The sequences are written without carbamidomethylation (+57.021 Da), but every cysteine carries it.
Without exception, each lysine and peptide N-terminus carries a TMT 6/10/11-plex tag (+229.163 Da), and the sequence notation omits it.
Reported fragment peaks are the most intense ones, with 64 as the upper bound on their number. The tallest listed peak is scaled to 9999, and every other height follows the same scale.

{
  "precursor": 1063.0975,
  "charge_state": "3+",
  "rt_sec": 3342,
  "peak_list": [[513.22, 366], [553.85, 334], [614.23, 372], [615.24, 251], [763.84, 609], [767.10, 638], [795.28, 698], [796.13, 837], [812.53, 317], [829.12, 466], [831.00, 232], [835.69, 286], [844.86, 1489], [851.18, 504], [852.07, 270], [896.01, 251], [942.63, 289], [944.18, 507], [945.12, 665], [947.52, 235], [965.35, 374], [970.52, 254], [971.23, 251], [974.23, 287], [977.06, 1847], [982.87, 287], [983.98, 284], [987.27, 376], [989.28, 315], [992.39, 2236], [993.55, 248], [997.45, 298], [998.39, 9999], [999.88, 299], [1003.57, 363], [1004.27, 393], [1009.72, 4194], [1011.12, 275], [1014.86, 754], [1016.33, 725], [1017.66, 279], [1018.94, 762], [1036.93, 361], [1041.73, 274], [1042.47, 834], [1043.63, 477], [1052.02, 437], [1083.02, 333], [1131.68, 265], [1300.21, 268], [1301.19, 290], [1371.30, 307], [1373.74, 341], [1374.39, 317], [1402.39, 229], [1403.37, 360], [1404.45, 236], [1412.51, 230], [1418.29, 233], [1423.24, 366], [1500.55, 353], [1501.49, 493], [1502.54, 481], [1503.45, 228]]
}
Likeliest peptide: DGS(ph)EQTDEEAEGPFS(ph)DDEM(ox)VTHK
Match probability: 40%
Other possibilities: DGSEQT(ph)DEEAEGPFS(ph)DDEM(ox)VTHK, probability 40%
Too few site-determining ions to place the modification firmly.
Precursor neutral mass: 3186.271 Da
Assigned peaks for the leading candidate: 513.22 = y2, 844.86 = y12^2+, 1042.47 = b7 or b16^2+, 1500.55 = b11

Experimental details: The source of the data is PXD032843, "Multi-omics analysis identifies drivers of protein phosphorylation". Organism of origin: Mus musculus. Sample details: strain: Collaborative Cross strains (mixed in multiplex); material: liver; treatment: fasted 6 hours; extract: Fe-NTA phosphopeptide enrichment; multiplexed samples: male and female mice of 58 Collaborative Cross strains plus pooled reference. Enzyme used for proteolysis: trypsin. MS2 fragmentation method: CID. Expect fragment mass errors of up to 0.5 m/z.